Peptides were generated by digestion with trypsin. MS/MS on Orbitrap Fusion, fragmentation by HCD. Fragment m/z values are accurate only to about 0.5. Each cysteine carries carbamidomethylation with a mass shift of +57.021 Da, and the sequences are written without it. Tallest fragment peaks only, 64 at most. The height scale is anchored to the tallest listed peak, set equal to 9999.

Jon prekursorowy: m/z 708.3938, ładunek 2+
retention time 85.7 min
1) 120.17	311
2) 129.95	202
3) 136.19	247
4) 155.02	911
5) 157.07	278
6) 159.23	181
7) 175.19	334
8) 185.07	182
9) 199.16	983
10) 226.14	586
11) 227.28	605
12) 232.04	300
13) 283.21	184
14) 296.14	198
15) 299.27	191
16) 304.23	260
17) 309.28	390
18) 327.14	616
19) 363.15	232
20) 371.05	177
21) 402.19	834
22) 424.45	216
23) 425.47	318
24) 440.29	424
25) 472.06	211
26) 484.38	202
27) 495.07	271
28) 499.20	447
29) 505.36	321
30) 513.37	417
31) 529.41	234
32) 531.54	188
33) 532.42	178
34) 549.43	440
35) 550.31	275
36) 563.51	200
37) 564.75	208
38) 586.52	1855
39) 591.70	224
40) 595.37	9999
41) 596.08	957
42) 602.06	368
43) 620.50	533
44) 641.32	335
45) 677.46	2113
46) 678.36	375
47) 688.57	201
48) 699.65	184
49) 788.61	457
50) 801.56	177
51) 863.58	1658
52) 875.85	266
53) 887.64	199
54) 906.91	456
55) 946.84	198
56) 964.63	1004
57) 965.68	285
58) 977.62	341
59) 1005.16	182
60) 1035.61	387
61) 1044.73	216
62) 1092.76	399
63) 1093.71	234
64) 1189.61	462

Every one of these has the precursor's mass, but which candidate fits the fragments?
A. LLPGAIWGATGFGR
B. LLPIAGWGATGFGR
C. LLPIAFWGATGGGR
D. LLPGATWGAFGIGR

Option: D; peptide: LLPGATWGAFGIGR. Matched b and y fragment ions: 8 for A, 6 for B, 6 for C and 13 for D.

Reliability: 99%
Identified fragments: 120.17: imm(F); 159.23: imm(W); 175.19: y1+; 199.16: a2+; 227.28: b2+; 402.19: y4+; 424.45: a5+; 549.43: y5+; 586.52: y12-H2O++; 595.37: y12++; 620.50: y6+; 677.46: y7+; 678.36: y7+ M+1; 863.58: y8+; 964.63: y9+; 965.68: y9+ M+1; 1035.61: y10+; 1092.76: y11+; 1093.71: y11+ M+1; 1189.61: y12+